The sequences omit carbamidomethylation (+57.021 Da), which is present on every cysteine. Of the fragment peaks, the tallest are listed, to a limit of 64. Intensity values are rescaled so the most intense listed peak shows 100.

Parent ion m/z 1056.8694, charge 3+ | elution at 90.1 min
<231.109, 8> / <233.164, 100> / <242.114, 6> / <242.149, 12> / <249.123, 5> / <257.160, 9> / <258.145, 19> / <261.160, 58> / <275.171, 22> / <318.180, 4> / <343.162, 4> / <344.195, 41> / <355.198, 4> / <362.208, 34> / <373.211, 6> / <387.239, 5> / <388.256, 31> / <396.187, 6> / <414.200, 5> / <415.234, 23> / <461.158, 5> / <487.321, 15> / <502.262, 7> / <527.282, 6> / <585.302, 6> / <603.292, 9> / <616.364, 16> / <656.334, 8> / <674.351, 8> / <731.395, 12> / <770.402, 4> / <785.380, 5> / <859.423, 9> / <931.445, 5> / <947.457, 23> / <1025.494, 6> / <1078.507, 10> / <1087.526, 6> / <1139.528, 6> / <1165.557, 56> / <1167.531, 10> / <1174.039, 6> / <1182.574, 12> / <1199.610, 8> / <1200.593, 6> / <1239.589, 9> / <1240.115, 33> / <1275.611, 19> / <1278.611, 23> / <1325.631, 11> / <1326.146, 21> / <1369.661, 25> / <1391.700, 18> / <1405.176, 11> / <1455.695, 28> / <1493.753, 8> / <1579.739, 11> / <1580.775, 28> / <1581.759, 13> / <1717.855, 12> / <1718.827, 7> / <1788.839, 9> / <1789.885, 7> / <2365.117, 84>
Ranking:
* LFTASTAISQFDVAHSTLLSMTDDEVLQK 0.90
Modifications: none | Chemical formula: C139H222N34O48S | Monoisotopic mass: 3167.5696 Da | Precursor mass error: +5.3 ppm | From protein: Nucleoporin NUP120 (SMACR_04276, A0A8S8ZYE1) | Position in protein: 956-984 | Protein's organism: Sordaria macrospora | Measured neutral mass: 3167.586 Da
Explained peaks: 275.171 (y2), 388.256 (y3), 487.321 (y4), 616.364 (y5), 731.395 (y6), 1078.507 (y9), 1278.611 (y11), 1391.700 (y12), 1182.574 (y21++), 261.160 (b2), 362.208 (b3), 257.160 (y2-H2O), 258.145 (y2-NH3), 344.195 (b3-H2O), 415.234 (b4-H2O), 502.262 (b5-H2O), 674.351 (b7-H2O), 233.164 (a2), 242.149 (internal LQ), 249.123 (internal FT), 373.211 (internal STAI)

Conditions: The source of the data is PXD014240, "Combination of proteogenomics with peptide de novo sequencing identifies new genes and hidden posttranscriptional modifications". Biological source: Sordaria macrospora. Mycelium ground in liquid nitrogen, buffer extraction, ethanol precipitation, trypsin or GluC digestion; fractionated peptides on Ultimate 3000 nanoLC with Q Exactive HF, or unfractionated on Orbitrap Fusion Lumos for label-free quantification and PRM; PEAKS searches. Recorded for this sample: strain: R19027 (wild type); genotype: wild type; genome: PRJNA391581; material: mycelium; time: 7 days; medium: BMM liquid medium; method: trypsin digestion, pH 8. Digestion: trypsin.